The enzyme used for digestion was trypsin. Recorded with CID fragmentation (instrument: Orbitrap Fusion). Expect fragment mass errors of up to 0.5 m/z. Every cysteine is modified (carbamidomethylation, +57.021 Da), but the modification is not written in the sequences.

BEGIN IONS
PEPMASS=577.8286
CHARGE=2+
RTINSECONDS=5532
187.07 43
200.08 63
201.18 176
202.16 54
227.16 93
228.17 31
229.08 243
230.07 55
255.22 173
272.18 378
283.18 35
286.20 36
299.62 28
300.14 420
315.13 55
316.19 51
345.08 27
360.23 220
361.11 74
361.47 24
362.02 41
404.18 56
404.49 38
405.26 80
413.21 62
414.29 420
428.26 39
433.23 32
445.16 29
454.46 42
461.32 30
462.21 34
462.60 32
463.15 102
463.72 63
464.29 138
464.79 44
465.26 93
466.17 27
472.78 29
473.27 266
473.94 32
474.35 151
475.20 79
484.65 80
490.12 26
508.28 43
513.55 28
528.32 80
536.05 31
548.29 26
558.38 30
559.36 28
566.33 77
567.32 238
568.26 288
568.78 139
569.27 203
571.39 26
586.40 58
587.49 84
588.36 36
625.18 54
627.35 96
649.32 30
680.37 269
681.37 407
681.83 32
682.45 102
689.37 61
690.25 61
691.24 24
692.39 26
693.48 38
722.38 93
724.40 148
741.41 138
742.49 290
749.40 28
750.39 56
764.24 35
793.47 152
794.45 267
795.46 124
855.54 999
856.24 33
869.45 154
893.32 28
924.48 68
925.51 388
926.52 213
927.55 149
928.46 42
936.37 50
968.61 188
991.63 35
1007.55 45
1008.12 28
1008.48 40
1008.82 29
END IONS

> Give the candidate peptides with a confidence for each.
WLLDNVPAVK, 99%

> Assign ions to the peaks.
ion	m/z
y(4)	414.29
y(6)	627.35
y(7)	742.49
y(8)	855.54
y(9)	968.61
b(2)	300.14
b(3)	413.21
b(4)	528.32
b(6)	741.41
y(2)-NH3	229.08
b(9)-NH3	991.63
a(2)	272.18
b(6)-NH3 or y(7)-H2O	724.40
precursor-H2O(2+)	568.78

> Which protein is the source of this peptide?
glycerol kinase (AB1Y20_011420, A0AB34IQ28), residues 167 to 176.

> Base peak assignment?
m/z 855.54 = y(8); the last 8 residues (LDNVPAVK), charge 1+.

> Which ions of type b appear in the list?
b2, b3, b4 and b6.